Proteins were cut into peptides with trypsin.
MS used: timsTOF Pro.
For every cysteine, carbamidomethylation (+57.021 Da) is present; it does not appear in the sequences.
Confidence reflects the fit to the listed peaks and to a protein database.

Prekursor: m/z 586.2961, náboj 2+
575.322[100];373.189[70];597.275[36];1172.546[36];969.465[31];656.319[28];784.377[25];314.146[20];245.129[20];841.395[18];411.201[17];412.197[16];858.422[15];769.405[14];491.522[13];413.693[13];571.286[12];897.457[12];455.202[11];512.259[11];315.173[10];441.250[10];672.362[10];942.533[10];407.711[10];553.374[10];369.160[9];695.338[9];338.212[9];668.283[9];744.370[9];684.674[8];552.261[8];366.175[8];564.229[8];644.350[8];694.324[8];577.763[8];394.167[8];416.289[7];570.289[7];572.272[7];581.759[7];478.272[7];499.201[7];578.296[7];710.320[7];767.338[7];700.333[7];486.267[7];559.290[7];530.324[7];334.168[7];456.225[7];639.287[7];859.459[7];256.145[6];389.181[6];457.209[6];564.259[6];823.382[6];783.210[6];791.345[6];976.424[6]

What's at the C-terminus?
A, alanine.

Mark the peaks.
478.27 (y4), 575.32 (y5), 314.15 (b3), 411.20 (b4), 597.28 (b5), 694.32 (b6), 841.40 (b7), 969.47 (b8), 744.37 (y6-NH3), 394.17 (b4-NH3), 823.38 (b7-H2O), 373.19 (int(PFQ)), 412.20 (int(QPW)), 656.32 (int(PWPFQ)), 769.41 (int(PWPFQL))

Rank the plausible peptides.
#1 ANQPWPFQLA (confidence 99%)

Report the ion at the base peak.
The ion at m/z 575.322 is y5, corresponding to the last 5 residues (PFQLA), charge 1+.

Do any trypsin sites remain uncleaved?
It has none.

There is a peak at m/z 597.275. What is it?
At m/z 597.275: b5, corresponding to the first 5 residues (ANQPW), charge 1+.

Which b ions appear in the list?
b3, b4, b5, b6, b7 and b8.